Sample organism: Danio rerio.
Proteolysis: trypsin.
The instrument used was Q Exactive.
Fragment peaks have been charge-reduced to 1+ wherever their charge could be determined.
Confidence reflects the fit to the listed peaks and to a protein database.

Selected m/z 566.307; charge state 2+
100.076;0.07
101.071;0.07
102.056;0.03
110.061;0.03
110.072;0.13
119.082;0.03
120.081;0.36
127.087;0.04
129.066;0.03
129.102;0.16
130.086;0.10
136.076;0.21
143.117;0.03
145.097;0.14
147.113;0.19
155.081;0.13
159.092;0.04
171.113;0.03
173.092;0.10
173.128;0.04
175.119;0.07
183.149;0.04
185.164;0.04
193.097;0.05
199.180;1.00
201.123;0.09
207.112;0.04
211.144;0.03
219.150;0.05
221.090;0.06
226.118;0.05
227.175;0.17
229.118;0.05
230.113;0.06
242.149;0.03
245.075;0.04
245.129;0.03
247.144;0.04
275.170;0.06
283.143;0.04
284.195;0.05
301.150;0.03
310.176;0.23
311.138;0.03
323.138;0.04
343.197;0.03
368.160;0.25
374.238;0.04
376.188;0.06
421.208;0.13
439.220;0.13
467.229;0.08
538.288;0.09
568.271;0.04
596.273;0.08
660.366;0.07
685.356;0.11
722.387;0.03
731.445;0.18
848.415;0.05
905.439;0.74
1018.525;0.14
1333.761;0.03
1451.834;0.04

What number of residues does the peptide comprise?
The peptide is 9 residues long.

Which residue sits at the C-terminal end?
The residue is lysine (K).

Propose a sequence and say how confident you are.
IIGYFVEYK, 0.99

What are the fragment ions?
102.056 [immonium E] | 120.081 [immonium F] | 129.102 [y1-H2O] | 130.086 [y1-NH3] | 136.076 [immonium Y] | 143.117 [int. IG-CO] | 147.113 [y1] | 171.113 [int. IG] | 193.097 [int. GY-CO] | 199.180 [a2] | 201.123 [int. VE-CO] | 219.150 [int. FV-CO] | 221.090 [int. GY] | 227.175 [b2] | 229.118 [int. VE] | 247.144 [int. FV] | 283.143 [int. YF-CO] | 284.195 [b3] | 310.176 [y2] | 311.138 [int. YF] | 368.160 [int. GYF] | 376.188 [int. FVE] | 421.208 [y3-H2O] | 439.220 [y3] | 467.229 [int. GYFV] | 538.288 [y4] | 685.356 [y5] | 848.415 [y6] | 905.439 [y7] | 1018.525 [y8]